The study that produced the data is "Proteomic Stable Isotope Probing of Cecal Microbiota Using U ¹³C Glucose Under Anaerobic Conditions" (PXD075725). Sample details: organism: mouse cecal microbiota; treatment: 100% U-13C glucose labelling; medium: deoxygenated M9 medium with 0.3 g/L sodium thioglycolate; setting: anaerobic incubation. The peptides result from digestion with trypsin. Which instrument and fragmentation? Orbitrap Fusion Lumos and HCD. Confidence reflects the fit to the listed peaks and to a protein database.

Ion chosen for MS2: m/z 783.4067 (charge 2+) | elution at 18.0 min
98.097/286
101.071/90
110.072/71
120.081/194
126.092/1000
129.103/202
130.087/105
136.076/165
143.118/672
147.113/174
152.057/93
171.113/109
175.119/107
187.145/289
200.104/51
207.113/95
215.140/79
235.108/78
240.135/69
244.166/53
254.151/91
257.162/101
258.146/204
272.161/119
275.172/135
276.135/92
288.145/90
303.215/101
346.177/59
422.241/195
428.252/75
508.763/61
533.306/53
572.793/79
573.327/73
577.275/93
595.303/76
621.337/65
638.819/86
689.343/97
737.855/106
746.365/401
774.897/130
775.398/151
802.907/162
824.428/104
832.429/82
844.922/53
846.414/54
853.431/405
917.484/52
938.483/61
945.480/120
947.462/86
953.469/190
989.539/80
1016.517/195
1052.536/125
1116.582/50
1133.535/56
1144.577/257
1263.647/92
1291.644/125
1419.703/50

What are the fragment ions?
m/z 101.07: imm Q
m/z 120.08: imm F
m/z 129.10: y1-H2O+
m/z 130.09: y1-NH3+
m/z 136.08: imm Y
m/z 147.11: y1+
m/z 207.11: a2+
m/z 235.11: b2+
m/z 254.15: int(ATV-H2O)
m/z 257.16: y2-H2O+
m/z 258.15: y2-NH3+
m/z 272.16: int(ATV)
m/z 275.17: y2+
m/z 422.24: y3+
m/z 508.76: b10++
m/z 572.79: b11++
m/z 573.33: y10++
m/z 577.28: b5+
m/z 621.34: y5+
m/z 774.90: prec-NH3++
m/z 775.40: prec-NH3++ iso1
m/z 846.41: b8+
m/z 917.48: a9+
m/z 945.48: b9+
m/z 989.54: y9+
m/z 1016.52: b10+
m/z 1116.58: a11+
m/z 1144.58: b11+
m/z 1263.65: a12+
m/z 1291.64: b12+
m/z 1419.70: b13+

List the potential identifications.
YAADRPATVAQFQK - confident, 99%